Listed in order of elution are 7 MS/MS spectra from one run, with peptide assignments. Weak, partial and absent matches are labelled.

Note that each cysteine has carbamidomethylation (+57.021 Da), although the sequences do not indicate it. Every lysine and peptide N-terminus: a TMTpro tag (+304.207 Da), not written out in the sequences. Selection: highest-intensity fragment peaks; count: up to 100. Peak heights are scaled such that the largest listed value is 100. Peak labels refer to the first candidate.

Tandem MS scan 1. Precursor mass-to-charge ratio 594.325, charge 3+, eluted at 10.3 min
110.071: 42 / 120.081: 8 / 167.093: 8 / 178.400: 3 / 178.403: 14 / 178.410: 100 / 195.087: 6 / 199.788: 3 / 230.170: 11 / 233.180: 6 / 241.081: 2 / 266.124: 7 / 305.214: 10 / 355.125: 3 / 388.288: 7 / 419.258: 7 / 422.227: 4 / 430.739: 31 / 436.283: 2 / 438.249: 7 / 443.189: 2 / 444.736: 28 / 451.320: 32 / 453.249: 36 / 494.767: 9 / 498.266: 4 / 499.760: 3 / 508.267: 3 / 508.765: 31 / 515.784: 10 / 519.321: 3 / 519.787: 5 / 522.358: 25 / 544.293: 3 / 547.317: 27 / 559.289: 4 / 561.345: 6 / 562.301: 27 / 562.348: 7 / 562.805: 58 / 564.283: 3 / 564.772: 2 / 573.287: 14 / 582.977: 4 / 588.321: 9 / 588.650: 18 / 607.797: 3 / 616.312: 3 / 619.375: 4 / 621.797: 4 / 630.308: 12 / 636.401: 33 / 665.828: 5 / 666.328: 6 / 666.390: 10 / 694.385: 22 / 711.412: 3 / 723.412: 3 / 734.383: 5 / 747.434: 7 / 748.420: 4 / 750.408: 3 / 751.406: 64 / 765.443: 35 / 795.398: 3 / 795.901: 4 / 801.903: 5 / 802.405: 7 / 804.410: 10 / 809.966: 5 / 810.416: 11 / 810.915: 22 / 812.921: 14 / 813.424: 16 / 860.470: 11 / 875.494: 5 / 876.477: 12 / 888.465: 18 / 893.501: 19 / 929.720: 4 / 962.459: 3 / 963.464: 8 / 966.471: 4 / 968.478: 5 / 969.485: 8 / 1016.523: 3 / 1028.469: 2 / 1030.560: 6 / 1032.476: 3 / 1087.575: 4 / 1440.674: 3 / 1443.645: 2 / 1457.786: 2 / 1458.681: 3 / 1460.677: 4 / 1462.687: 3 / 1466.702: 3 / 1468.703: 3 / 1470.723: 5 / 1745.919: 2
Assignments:
451.320: y1
522.358: y2
636.401: y3
765.443: y4
893.501: y5
1030.560: y6
515.784: y6^2+
1087.575: y7
544.293: y7^2+
419.258: b1
547.317: b2
694.385: b3
751.406: b4
888.465: b5
444.736: b5^2+
1016.523: b6
508.765: b6^2+
573.287: b7^2+
630.308: b8^2+
665.828: b9^2+
619.375: y3-NH3
747.434: y4-H2O
748.420: y4-NH3
875.494: y5-H2O
876.477: y5-NH3
438.249: y5-H2O^2+
734.383: b4-NH3
499.760: b6-H2O^2+
564.283: b7-H2O^2+
564.772: b7-NH3^2+
621.797: b8-NH3^2+
519.321: a2
666.390: a3
723.412: a4
860.470: a5
588.321: precursor-H2O^3+
588.650: precursor-NH3^3+
167.093: int(GH-CO)
195.087: int(GH)
266.124: int(HQ)
443.189: int(QENA)
110.071: immonium H
120.081: immonium F
305.214: intact tag
666.328: b9^2+ M+1
Proposed peptide: NQFGHQENAK (confidence 99%)
Monoisotopic mass: 1779.9513 Da
Protein match: Glutathione peroxidase 1 (GPX1, P07203)
Taxon: Homo sapiens

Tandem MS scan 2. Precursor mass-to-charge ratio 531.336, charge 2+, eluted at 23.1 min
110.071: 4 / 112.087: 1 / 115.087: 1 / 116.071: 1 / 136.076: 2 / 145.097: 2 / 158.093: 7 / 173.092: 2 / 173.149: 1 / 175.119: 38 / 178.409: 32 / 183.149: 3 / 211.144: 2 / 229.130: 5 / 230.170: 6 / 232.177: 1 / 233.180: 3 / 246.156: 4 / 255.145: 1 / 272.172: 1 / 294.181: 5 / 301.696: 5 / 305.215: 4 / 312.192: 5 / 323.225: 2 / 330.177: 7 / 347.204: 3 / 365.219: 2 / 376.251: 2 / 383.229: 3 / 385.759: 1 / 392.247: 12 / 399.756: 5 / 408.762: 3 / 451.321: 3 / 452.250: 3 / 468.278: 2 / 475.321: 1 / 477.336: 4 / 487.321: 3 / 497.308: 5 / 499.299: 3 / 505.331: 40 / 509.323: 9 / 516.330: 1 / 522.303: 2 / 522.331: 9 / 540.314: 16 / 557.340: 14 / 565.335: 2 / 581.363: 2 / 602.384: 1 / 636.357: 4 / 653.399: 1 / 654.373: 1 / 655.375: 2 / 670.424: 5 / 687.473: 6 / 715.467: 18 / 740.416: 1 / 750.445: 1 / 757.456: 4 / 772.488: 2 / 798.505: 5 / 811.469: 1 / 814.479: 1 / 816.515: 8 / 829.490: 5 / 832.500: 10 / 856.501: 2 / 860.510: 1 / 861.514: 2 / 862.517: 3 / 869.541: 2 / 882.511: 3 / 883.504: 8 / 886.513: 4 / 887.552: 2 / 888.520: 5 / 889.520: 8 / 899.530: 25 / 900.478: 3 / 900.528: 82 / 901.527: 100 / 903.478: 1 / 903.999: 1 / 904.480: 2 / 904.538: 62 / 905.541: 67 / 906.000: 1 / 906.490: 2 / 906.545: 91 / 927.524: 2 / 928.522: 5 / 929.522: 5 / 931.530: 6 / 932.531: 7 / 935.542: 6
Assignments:
175.119: y1
246.156: y2
347.204: y3
557.340: y5
670.424: y6
392.247: b1
505.331: b2
602.384: b3
715.467: b4
816.515: b5
887.552: b6
158.093: y1-NH3
229.130: y2-NH3
330.177: y3-NH3
540.314: y5-NH3
653.399: y6-NH3
487.321: b2-H2O
798.505: b5-H2O
869.541: b6-H2O
477.336: a2
687.473: a4
522.331: precursor-H2O^2+
294.181: int(PLT-H2O)
312.192: int(PLT)
383.229: int(PLTA)
112.087: immonium R-NH3
305.215: intact tag
Proposed peptide: SLPLTAR (confidence 99%)
Monoisotopic mass: 1060.6565 Da
Protein match: Oxygen-dependent coproporphyrinogen-III oxidase, mitochondrial (CPOX, P36551)
Taxon: Homo sapiens

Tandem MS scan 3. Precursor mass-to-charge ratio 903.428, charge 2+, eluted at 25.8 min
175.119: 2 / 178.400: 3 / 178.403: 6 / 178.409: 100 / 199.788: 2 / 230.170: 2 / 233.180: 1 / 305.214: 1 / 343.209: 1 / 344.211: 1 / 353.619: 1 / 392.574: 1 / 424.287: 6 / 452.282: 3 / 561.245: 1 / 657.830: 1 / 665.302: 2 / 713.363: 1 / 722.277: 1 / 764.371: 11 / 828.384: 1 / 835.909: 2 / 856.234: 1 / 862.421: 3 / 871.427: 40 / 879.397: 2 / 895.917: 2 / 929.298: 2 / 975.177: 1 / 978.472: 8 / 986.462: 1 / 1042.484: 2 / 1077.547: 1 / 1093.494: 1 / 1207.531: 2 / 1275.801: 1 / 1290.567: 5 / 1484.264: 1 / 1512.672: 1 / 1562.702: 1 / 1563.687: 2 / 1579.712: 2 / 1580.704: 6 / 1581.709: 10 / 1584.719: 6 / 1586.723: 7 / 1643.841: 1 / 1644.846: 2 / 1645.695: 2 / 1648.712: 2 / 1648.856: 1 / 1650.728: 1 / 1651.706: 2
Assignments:
175.119: y1
665.302: y6
764.371: y7
879.397: y8
978.472: y9
1093.494: y10
1207.531: y11
452.282: b1
713.363: b3
828.384: b4
1042.484: b6
561.245: y5-NH3
1290.567: y12-CH4SO
1077.547: b7-CH4SO
424.287: a1
871.427: precursor-CH4SO^2+
305.214: intact tag
Proposed peptide: FM(ox)NDVDVSGTMNR (confidence 99%)
Monoisotopic mass: 1804.8409 Da
Protein match: Heat shock 70 kDa protein 4 (HSPA4, P34932)
Taxon: Homo sapiens

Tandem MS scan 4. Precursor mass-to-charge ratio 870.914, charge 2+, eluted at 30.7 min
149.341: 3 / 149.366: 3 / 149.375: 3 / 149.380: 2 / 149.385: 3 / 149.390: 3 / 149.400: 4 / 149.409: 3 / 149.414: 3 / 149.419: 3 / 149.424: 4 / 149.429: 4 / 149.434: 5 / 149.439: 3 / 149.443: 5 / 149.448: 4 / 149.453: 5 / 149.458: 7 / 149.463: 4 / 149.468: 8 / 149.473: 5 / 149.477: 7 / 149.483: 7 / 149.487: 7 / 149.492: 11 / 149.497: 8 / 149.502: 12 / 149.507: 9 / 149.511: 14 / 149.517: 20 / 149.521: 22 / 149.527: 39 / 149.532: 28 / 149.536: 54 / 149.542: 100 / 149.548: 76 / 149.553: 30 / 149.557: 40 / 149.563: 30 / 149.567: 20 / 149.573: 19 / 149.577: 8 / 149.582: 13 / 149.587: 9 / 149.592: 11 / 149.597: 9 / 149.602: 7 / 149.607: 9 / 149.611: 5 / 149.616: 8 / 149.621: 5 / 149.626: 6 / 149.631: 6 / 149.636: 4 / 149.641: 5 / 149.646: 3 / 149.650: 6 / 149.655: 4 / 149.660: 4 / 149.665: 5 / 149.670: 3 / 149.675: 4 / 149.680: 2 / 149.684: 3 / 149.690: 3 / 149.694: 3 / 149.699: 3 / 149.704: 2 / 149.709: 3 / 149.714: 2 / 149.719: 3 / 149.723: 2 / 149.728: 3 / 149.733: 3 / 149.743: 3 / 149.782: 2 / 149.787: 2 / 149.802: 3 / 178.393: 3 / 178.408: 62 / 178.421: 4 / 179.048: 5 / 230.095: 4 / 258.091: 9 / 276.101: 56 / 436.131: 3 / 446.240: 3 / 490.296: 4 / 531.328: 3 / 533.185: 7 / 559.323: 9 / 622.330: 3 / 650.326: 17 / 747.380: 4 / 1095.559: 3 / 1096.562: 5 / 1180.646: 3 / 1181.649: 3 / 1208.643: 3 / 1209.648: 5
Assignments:
179.048: y1
276.101: y2
436.131: y3
533.185: y4
490.296: b2
650.326: b3
747.380: b4
1095.559: b8
1208.643: b9
258.091: y2-H2O
622.330: a3
1180.646: a9
1181.649: a9 M+1
Proposed peptide: GQCPPPPGLPCPC (confidence 75%); alternatively another sequence or form (confidence 25%)

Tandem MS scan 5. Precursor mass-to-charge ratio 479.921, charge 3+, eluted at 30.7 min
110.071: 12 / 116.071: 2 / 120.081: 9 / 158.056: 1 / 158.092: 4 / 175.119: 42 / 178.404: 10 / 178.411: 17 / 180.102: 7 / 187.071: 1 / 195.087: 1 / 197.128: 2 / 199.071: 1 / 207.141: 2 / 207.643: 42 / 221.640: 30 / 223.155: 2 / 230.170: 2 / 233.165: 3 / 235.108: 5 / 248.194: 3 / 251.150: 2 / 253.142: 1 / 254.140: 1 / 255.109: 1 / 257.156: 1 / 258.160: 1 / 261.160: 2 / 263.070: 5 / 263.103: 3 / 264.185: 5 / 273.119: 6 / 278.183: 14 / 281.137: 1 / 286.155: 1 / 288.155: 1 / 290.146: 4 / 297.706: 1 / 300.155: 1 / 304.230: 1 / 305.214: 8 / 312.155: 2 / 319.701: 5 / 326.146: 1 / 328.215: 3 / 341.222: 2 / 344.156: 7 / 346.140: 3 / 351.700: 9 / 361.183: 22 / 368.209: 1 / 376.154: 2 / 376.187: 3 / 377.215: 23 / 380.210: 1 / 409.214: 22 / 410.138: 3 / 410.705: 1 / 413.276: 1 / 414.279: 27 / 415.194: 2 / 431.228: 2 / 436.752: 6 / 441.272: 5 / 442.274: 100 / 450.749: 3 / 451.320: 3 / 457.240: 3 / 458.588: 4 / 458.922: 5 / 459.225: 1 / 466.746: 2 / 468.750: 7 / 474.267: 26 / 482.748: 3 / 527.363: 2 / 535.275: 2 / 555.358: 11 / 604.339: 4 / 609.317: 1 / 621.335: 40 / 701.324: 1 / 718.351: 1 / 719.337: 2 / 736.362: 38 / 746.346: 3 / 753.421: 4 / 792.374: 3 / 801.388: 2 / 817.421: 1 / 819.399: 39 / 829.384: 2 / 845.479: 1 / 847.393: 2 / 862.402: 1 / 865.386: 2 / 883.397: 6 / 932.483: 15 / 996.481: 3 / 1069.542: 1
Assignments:
175.119: y1
290.146: y2
361.183: y3
474.267: y4
621.335: y5
736.362: y6
883.397: y7
996.481: y8
442.274: b1
221.640: b1^2+
555.358: b2
278.183: b2^2+
351.700: b3^2+
817.421: b4
409.214: b4^2+
482.748: b5^2+
158.092: y1-NH3
273.119: y2-NH3
344.156: y3-NH3
457.240: y4-NH3
718.351: y6-H2O
719.337: y6-NH3
819.399: y7-CH4SO
865.386: y7-H2O
932.483: y8-CH4SO
753.421: b4-CH4SO
414.279: a1
527.363: a2
458.588: precursor-CH4SO^3+
187.071: int(AD)
233.165: int(FL-CO)
235.108: int(DF-CO)
261.160: int(FL)
263.070: int(M(ox)D)
263.103: int(DF)
300.155: int(LAD)
376.154: int(LM(ox)D)
376.187: int(DFL)
410.138: int(M(ox)DF)
110.071: immonium H
120.081: immonium F
305.214: intact tag
458.922: precursor-CH4SO^3+ M+1
Proposed peptide: HLM(ox)DFLADR (confidence 99%)
Monoisotopic mass: 1436.7407 Da
Protein match: Complement component 1 Q subcomponent-binding protein, mitochondrial (C1QBP, Q07021)
Taxon: Homo sapiens

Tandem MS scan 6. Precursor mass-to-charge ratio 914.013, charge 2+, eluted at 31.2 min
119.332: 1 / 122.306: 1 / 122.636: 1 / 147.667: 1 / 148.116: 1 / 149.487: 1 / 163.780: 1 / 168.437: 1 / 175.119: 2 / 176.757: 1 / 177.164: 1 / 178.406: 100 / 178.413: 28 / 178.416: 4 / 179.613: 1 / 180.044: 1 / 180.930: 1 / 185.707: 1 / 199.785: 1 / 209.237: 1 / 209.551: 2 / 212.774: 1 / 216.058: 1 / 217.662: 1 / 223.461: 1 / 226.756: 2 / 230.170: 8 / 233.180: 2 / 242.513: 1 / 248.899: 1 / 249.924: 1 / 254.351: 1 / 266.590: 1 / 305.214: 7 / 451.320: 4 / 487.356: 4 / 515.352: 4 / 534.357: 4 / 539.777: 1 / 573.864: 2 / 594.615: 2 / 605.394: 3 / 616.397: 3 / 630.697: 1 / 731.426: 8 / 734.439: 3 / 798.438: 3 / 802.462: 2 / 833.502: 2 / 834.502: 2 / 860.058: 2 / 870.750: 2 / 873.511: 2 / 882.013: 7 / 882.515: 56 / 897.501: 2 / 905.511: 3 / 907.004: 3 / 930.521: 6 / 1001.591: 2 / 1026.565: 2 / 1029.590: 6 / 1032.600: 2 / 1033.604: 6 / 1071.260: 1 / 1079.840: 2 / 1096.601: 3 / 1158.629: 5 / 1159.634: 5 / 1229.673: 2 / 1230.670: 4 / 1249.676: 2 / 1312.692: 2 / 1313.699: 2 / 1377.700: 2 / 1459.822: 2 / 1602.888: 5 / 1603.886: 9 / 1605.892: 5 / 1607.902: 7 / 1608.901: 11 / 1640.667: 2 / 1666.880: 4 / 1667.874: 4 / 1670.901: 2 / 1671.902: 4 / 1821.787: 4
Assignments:
451.320: y1
798.438: y4
897.501: y5
1096.601: y7
515.352: b2
616.397: b3
731.426: b4
802.462: b5
930.521: b6
1029.590: b7
1158.629: b8
1229.673: b9
534.357: y2-CH4SO
605.394: y3-CH4SO
734.439: y4-CH4SO
833.502: y5-CH4SO
1032.600: y7-CH4SO
487.356: a2
1001.591: a7
882.013: precursor-CH4SO^2+
305.214: intact tag
1159.634: b8 M+1
Proposed peptide: PLTDAQVEAM(ox)K (confidence 90%)
Monoisotopic mass: 1826.0105 Da
Protein match: Symplekin (SYMPK, Q92797)
Taxon: Homo sapiens

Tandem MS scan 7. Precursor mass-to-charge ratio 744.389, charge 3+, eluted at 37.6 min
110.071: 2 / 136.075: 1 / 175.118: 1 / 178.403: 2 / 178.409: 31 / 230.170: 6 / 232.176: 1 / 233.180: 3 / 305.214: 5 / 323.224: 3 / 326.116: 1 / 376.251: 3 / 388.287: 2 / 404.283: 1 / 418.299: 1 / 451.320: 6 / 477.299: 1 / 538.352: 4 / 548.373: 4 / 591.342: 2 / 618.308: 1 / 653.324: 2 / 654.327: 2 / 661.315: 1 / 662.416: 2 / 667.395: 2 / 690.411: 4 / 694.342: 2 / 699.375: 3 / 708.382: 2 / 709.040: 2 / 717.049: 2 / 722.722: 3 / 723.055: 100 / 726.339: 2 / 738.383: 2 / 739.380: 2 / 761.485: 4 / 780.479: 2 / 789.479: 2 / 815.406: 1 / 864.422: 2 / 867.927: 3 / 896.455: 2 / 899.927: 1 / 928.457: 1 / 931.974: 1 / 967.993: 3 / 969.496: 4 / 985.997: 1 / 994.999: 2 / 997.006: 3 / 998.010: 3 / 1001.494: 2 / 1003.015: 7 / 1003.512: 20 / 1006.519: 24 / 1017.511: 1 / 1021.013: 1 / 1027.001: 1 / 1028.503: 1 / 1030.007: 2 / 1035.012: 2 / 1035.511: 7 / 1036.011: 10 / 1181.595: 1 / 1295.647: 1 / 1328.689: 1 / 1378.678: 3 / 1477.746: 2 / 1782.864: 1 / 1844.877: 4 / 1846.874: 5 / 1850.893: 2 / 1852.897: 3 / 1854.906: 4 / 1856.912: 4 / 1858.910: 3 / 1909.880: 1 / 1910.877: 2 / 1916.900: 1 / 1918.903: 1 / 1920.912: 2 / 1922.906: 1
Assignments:
451.320: y1
538.352: y2
667.395: y3
780.479: y4
1181.595: y7
1295.647: y8
928.457: y13^2+
376.251: b1
477.299: b2
591.342: b3
690.411: b4
789.479: b5
1378.678: y9-CH4SO
1477.746: y10-CH4SO
896.455: y13-CH4SO^2+
662.416: a4
761.485: a5
723.055: precursor-CH4SO^3+
738.383: precursor-H2O^3+
136.075: immonium Y
305.214: intact tag
Proposed peptide: ATNVVM(ox)NYSEIESK and a sodium ion in place of a proton (+21.982 Da), position not fixed by the fragments (confidence 40%); alternatively another sequence or form (confidence 60%)

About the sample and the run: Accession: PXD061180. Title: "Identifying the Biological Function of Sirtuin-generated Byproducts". The origin of the sample is Homo sapiens. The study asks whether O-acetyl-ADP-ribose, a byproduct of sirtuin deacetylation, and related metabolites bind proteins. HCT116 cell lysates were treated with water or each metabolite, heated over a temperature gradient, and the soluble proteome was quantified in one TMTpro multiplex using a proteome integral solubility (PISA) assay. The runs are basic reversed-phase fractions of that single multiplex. The peptides come from proteins digested with trypsin. Tandem mass spectra were obtained on Orbitrap Fusion Lumos by means of HCD fragmentation.